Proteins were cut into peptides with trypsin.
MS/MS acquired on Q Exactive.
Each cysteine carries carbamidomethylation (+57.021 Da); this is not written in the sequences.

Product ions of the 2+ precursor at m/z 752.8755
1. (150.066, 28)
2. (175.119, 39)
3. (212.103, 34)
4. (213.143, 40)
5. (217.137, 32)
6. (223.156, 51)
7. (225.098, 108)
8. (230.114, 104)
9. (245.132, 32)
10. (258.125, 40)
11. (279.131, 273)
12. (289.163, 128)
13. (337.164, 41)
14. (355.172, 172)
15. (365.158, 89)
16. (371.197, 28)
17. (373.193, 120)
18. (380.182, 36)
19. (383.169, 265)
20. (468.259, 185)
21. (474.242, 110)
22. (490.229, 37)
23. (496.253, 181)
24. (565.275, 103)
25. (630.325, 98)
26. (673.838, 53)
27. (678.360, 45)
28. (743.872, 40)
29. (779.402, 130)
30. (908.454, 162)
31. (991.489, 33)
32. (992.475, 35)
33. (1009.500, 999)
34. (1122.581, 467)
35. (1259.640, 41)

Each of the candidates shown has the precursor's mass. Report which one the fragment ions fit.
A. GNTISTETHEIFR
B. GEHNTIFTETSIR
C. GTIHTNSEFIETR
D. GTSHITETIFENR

Answer D: GTSHITETIFENR.

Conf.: near certain, 99%
Peak assignments: 175.119 [y1] | 225.098 [internal-SH] | 289.163 [y2] | 355.172 [a4] | 365.158 [b4-H2O] | 383.169 [b4] | 468.259 [a5] | 496.253 [b5] | 565.275 [y4] | 630.325 [y10++] | 673.838 [y11++] | 678.360 [y5] | 743.872 [p-H2O++] | 779.402 [y6] | 908.454 [y7] | 991.489 [y8-H2O] | 992.475 [y8-NH3] | 1009.500 [y8] | 1122.581 [y9] | 1259.640 [y10]